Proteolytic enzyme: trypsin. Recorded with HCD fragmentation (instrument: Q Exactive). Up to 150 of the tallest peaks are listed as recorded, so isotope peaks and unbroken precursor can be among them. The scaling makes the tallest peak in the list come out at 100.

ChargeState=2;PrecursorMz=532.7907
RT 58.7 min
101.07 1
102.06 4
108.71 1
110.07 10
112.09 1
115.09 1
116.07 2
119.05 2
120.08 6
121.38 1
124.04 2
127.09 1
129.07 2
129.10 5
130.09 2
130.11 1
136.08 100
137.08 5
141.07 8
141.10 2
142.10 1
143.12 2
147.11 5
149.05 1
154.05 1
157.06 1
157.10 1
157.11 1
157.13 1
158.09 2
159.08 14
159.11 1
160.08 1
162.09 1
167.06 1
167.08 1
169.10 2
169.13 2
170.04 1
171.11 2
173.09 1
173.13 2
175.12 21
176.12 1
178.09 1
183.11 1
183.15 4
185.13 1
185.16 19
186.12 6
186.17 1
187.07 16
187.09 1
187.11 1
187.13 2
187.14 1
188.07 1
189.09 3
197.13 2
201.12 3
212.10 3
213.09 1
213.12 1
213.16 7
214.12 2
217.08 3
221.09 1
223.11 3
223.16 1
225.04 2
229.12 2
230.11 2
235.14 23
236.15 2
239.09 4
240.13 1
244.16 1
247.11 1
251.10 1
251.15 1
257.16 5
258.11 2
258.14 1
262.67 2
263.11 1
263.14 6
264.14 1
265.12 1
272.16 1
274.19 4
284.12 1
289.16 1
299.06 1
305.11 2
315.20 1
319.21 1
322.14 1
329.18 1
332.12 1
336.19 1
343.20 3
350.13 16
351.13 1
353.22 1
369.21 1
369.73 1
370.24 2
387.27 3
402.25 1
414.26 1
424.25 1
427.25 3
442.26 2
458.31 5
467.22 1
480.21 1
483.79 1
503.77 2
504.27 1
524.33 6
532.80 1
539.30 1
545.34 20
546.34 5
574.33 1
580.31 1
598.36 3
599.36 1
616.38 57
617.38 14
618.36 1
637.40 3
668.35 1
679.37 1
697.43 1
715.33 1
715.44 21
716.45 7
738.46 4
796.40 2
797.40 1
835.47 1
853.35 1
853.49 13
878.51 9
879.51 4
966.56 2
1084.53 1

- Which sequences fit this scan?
  - GEYVASALVR: 0.99

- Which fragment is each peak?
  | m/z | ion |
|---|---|
| 102.06 | E immonium |
| 112.09 | R-NH3 immonium |
| 136.08 | Y immonium |
| 137.08 | Y immonium 13C |
| 143.12 | internal VA-CO |
| 157.11 | y1-H2O |
| 157.13 | internal AL-CO |
| 158.09 | y1-NH3 |
| 159.08 | a2 |
| 160.08 | a2 13C |
| 171.11 | internal VA |
| 175.12 | y1 |
| 176.12 | y1 13C |
| 185.13 | internal AL |
| 185.16 | internal LV-CO |
| 186.17 | internal LV-CO 13C |
| 187.07 | b2 |
| 212.10 | internal ASA-H2O |
| 213.16 | internal LV |
| 230.11 | internal ASA |
| 235.14 | internal YV-CO |
| 236.15 | internal YV-CO 13C |
| 240.13 | internal VAS-H2O |
| 257.16 | y2-NH3 |
| 258.14 | internal VAS |
| 263.14 | internal YV |
| 264.14 | internal YV 13C |
| 272.16 | internal SAL |
| 274.19 | y2 |
| 322.14 | a3 |
| 329.18 | internal VASA |
| 332.12 | b3-H2O |
| 343.20 | internal ASAL |
| 350.13 | b3 |
| 351.13 | b3 13C |
| 370.24 | y3-NH3 |
| 387.27 | y3 |
| 458.31 | y4 |
| 545.34 | y5 |
| 546.34 | y5 13C |
| 598.36 | y6-H2O |
| 616.38 | y6 |
| 617.38 | y6 13C |
| 697.43 | y7-H2O |
| 715.44 | y7 |
| 716.45 | y7 13C |
| 878.51 | y8 |
| 879.51 | y8 13C |

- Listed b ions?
  b2 and b3.

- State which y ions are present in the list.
  y1, y2, y3, y4, y5, y6, y7 and y8.

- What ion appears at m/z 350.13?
  Peak m/z 350.13 -> b3: the first 3 residues (GEY), charge 1+.

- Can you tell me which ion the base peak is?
  Ion: Y immonium. m/z: 136.08. Corresponds to the immonium ion of tyrosine.